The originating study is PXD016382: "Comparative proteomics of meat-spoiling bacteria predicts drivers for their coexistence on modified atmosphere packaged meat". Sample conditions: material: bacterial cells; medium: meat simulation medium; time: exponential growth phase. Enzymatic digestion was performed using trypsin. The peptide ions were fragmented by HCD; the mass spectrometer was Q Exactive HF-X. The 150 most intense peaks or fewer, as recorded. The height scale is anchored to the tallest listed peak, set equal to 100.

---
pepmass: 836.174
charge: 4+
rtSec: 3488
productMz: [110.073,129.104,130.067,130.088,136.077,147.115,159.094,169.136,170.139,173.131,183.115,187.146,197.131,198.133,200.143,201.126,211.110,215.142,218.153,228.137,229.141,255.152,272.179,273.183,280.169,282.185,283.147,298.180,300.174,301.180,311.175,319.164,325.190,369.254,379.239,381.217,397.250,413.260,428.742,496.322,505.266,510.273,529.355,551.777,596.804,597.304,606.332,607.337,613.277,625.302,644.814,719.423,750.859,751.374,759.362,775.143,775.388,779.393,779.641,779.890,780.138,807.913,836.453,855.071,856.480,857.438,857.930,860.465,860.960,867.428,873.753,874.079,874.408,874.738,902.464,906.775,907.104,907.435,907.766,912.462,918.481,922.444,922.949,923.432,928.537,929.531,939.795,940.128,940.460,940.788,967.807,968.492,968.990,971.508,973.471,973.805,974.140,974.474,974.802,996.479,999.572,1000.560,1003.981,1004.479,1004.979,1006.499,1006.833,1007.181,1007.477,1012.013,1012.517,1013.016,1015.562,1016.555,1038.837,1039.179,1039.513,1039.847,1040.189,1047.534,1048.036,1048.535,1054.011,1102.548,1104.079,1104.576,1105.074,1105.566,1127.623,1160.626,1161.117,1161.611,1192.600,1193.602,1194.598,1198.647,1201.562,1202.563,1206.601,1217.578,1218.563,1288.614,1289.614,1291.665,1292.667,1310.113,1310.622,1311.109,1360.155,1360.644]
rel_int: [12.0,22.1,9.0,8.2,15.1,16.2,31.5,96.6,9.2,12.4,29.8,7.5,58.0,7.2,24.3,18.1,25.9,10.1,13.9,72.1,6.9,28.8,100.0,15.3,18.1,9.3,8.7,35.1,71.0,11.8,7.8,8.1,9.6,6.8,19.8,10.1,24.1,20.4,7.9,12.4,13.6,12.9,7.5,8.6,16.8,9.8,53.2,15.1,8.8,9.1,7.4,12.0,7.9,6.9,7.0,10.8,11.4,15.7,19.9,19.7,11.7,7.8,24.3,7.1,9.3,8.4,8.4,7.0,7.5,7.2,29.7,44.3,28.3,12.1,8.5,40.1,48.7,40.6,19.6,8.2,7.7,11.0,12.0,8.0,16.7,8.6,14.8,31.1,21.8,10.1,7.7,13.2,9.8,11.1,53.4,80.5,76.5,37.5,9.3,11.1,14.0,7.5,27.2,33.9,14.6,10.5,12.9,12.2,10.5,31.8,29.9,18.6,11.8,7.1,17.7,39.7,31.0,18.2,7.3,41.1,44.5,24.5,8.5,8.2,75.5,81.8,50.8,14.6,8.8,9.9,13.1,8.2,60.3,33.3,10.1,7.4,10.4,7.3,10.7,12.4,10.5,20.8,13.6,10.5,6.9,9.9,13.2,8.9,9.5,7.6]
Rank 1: LNPVTVVGGFDHVYGGDVNIADMDHLPQYAK, probability 99%
Mods: none
Calculated mass: 3340.6187 Da
Bonds covered: 19 of 30
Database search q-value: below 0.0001
Organism: Leuconostoc gelidum
Observed mass: 3340.667 Da
What each peak is:
110.073  imm(H)
129.104  y1-H2O
130.088  y1-NH3
136.077  imm(Y)
147.115  y1
200.143  a2
201.126  y2-NH3
211.110  b2-NH3
218.153  y2
228.137  b2
229.141  b2 M+1
280.169  int. PVT-H2O
298.180  int. PVT
311.175  int. NPV
325.190  b3
381.217  y3
397.250  int. PVTV
428.742  y7++
496.322  int. PVTVV
551.777  y9++
606.332  y5
607.337  y5 M+1
644.814  y11++
719.423  y6
779.393  y29++++
779.641  y29++++ M+1
779.890  y29++++ M+2
780.138  y29++++ M+3
807.913  y14++
856.480  y7
873.753  y24+++
906.775  y25+++
907.104  y25+++ M+1
907.435  y25+++ M+2
907.766  y25+++ M+3
922.444  y17++
922.949  y17++ M+1
939.795  y26+++
940.128  y26+++ M+1
940.460  y26+++ M+2
940.788  y26+++ M+3
971.508  y8
973.471  y27+++
973.805  y27+++ M+1
974.140  y27+++ M+2
974.474  y27+++ M+3
1003.981  y18++
1004.479  y18++ M+1
1004.979  y18++ M+2
1006.499  y28+++
1006.833  y28+++ M+1
1038.837  y29+++
1039.179  y29+++ M+1
1039.513  y29+++ M+2
1039.847  y29+++ M+3
1102.548  y9
1217.578  y10
1288.614  y11
1289.614  y11 M+1
1310.113  y24++
1310.622  y24++ M+1